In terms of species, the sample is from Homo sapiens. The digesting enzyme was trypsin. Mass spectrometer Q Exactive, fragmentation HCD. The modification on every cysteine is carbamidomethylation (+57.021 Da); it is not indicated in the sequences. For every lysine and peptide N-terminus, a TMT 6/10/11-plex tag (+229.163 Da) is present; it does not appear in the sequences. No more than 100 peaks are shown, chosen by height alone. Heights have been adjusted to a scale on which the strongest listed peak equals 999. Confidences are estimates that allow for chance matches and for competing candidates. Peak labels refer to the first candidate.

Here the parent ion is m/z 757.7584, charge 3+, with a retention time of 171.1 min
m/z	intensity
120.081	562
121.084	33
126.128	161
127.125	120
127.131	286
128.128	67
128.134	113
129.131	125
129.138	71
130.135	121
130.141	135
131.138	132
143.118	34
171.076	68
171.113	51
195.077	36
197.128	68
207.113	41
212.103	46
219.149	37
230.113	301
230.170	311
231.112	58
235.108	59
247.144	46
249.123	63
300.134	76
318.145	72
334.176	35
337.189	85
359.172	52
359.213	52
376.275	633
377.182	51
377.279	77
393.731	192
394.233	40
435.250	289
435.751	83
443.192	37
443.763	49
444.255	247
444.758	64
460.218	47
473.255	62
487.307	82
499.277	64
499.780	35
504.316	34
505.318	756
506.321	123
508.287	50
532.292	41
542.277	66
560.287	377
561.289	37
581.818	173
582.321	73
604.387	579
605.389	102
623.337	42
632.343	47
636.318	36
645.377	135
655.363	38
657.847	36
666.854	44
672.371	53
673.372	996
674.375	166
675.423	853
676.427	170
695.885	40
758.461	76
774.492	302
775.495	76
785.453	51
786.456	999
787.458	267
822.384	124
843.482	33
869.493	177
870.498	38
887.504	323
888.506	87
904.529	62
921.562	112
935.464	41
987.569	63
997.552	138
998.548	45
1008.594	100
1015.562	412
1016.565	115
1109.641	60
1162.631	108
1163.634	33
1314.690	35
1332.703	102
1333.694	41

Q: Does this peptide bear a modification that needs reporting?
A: None.

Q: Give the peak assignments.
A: 120.081 -> Imm-F; 121.084 -> Imm-F M+1; 126.128 -> reporter ion; 127.125 -> reporter ion; 127.131 -> reporter ion; 128.128 -> reporter ion; 128.134 -> reporter ion; 129.131 -> reporter ion; 129.138 -> reporter ion; 130.135 -> reporter ion; 130.141 -> reporter ion; 131.138 -> reporter ion; 143.118 -> int(VA-CO); 171.113 -> int(VA); 207.113 -> int(SF-CO); 212.103 -> int(TQ-H2O); 219.149 -> int(FV-CO); 230.113 -> int(TQ); 230.170 -> cleaved tag; 231.112 -> int(FT-H2O); 235.108 -> int(SF); 247.144 -> int(FV); 249.123 -> int(FT); 334.176 -> int(SFV); 359.172 -> int(TQF-H2O); 359.213 -> b1; 376.275 -> y1; 377.182 -> int(TQF); 377.279 -> y1 M+1; 473.255 -> b2; 487.307 -> y2-H2O; 505.318 -> y2; 506.321 -> y2 M+1; 532.292 -> a3; 542.277 -> b3-H2O; 560.287 -> b3; 561.289 -> b3 M+1; 604.387 -> y3; 605.389 -> y3 M+1; 645.377 -> a4; 655.363 -> b4-H2O; 673.372 -> b4; 674.375 -> b4 M+1; 675.423 -> y4; 676.427 -> y4 M+1; 758.461 -> a5; 774.492 -> y5; 775.495 -> y5 M+1; 786.456 -> b5; 787.458 -> b5 M+1; 869.493 -> b6-H2O; 870.498 -> b6-H2O M+1; 887.504 -> b6; 888.506 -> b6 M+1; 904.529 -> y6-NH3; 921.562 -> y6; 987.569 -> a7; 997.552 -> b7-H2O; 998.548 -> b7-H2O M+1; 1008.594 -> y7; 1015.562 -> b7; 1016.565 -> b7 M+1; 1109.641 -> y8; 1162.631 -> b8; 1163.634 -> b8 M+1; 1332.703 -> b10-H2O

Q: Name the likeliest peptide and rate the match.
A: ENSLITQFTSFVAVEK, confident, 99%

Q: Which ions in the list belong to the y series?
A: y1, y2, y3, y4, y5, y6, y7 and y8.

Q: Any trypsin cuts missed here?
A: The peptide contains none.

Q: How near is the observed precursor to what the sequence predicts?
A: m/z calculated: 757.7594. Resulting error: -1.3 ppm.